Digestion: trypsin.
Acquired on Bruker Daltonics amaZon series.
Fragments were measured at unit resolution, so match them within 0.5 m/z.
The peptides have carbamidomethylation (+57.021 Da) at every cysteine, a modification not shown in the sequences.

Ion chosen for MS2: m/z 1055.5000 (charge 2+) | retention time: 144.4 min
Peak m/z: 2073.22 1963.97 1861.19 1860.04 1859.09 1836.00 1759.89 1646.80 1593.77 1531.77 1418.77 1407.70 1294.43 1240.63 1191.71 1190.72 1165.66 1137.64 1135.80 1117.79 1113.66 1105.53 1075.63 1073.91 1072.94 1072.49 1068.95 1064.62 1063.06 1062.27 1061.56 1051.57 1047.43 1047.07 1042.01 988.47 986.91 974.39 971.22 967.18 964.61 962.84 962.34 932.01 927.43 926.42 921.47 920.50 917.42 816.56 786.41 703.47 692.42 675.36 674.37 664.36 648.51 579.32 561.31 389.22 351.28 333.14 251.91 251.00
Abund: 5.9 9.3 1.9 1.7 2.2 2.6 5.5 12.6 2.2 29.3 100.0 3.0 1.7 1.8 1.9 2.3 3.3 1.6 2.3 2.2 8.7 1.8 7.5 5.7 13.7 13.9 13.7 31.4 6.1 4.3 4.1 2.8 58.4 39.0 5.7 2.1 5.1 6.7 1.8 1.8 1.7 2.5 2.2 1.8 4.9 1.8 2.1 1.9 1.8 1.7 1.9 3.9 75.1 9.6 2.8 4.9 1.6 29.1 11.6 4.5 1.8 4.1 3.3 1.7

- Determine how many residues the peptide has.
  18 residues long.

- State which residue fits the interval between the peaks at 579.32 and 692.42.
  The residue matching the gap of 113.10 is leucine or isoleucine (L/I), residue mass 113.08.

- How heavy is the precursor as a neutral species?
  Take the m/z, subtract 1.00728, multiply what remains by 2, and you get 2108.985 Da.

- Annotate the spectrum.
  389.22 → y3 +LEK
703.47 → y6 +NAE
816.56 → y7 +L
1190.72 → y10 +MNE
1418.77 → y12 +PM
1531.77 → y13 +I
1646.80 → y14 +D
1759.89 → y15 +L
1859.09 → y16 +V
986.91 → y17 2+ +N
351.28 → b3 +HNV
579.32 → b5 +LD
692.42 → b6 +I
920.50 → b8 +PM
1051.57 → b9 +M
1165.66 → b10 +N
1407.70 → b12 +EL
1963.97 → b17
927.43 → y8-H2O
333.14 → b3-H2O
561.31 → b5-H2O
674.37 → b6-H2O
675.36 → b6-NH3
664.36 → a6
1047.43 → prec-NH3 2+
1191.71 → y10 13C
1860.04 → y16 13C

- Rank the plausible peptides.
  HNVLDIPMMNELNAELEK (prob. 99%)

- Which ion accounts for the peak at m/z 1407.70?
  Peak at m/z 1407.70, assigned b12: the first 12 residues (HNVLDIPMMNEL), charge 1+.